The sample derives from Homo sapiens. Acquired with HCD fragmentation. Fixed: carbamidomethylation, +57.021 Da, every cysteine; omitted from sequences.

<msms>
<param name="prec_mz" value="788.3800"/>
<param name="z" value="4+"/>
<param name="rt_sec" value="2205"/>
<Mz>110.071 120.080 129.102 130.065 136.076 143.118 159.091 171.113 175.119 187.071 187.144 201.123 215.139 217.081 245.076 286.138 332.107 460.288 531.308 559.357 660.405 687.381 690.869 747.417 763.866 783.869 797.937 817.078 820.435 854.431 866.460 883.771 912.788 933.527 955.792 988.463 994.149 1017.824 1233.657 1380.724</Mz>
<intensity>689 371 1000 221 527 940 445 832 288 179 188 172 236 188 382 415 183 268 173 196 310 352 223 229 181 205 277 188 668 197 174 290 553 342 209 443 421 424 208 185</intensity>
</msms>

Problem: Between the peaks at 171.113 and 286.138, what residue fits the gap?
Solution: They sit 115.025 apart, and that matches aspartate (D) (residue mass 115.027).

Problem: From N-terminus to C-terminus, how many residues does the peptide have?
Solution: 28 residues.

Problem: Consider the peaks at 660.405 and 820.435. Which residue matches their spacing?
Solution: Subtraction gives 160.030, which matches the residue mass of cysteine (C) with carbamidomethylation (160.031).

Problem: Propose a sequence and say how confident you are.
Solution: VADESAENCDKSLHTLFGDKLCTVATLR, probable, 90%

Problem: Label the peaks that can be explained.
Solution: 143.118 [a2]; 171.113 [b2]; 110.071 [imm H]; 820.435 [y7]; 912.788 [y24+++]; 1017.824 [y27+++]; 994.149 [y26+++]; 286.138 [b3]; 245.076 [DE internal]; 120.080 [imm F]; 687.381 [y18+++]; 933.527 [y8]; 660.405 [y6]; 883.771 [y23+++]; 175.119 [y1]; 797.937 [y14++]; 460.288 [y4]; 215.139 [TL internal]; 747.417 [y13++]; 690.869 [y12++]; 955.792 [y25+++]; 1233.657 [y11]; 783.869 [precursor-H2O++++]; 559.357 [y5]; 217.081 [ES internal]; 187.144 [TL-CO internal]; 817.078 [y21+++]; 1380.724 [y12]; 332.107 [DES internal]; 187.071 [AD internal]; 866.460 [y15++]; 531.308 [y9++]; 201.123 [SL internal]